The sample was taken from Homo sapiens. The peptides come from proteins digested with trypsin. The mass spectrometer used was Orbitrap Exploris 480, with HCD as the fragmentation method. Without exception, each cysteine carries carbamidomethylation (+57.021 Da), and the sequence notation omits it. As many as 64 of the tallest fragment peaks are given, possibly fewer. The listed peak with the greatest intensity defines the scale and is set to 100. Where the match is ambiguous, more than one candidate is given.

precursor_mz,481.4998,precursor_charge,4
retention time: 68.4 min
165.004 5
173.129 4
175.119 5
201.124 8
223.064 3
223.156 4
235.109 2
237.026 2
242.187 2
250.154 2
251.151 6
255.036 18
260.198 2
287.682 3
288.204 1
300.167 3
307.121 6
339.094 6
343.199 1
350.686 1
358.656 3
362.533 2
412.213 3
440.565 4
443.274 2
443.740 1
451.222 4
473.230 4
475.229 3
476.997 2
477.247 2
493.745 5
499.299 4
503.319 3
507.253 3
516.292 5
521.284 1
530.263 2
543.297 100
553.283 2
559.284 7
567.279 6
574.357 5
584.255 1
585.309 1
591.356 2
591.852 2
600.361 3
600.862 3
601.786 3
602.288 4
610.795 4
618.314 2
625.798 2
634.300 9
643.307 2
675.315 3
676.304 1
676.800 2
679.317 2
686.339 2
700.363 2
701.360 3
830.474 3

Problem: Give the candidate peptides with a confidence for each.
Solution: HLSSQNRYFSEADKIK
Probability: 0.99

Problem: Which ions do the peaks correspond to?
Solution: {"223.16": "a2", "242.19": "y2-18", "251.15": "b2", "260.20": "y2", "287.68": "y5^2+", "343.20": "y6-18^2+", "412.21": "b7^2+", "477.00": "precursor-18^4+", "477.25": "precursor-17^4+", "493.75": "b8^2+", "503.32": "y4", "567.28": "b9^2+", "574.36": "y5", "601.79": "b10-18^2+", "602.29": "b10-17^2+", "610.80": "b10^2+", "675.32": "b11^2+"}